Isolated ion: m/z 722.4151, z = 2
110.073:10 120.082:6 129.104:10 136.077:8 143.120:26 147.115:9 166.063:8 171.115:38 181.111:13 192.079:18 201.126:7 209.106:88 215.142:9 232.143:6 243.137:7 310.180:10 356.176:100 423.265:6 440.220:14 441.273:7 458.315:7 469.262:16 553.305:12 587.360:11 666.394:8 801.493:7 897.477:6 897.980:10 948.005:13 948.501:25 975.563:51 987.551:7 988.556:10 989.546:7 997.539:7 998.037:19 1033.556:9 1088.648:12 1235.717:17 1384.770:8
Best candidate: AHFIPINDILYK 99%
Molecular formula: C70H106N16O17 | Calculated mass: 1442.7922 Da | Mass error: +16.2 ppm | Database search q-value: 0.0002 | Source protein: SGNH/GDSL hydrolase family protein (RAK27_17810, A0AAW9K405) | Position in protein: 221-232 | Protein's organism: Carnobacterium maltaromaticum | Observed mass: 1442.816 Da
Annotated peaks:
147.12	y1
310.18	y2
423.27	y3
975.56	y8
1088.65	y9
1235.72	y10
209.11	b2
356.18	b3
469.26	b4
129.10	y1-H2O
181.11	a2
440.22	internal PIND
553.31	internal PINDI
666.39	internal PINDIL
110.07	immonium H
120.08	immonium F
136.08	immonium Y

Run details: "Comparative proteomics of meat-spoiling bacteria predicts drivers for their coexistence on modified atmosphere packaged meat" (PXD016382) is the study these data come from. Experimental condition: material: bacterial cells; medium: meat simulation medium; time: exponential growth phase. Protease: trypsin. MS instrument: Q Exactive HF-X | fragmentation: HCD.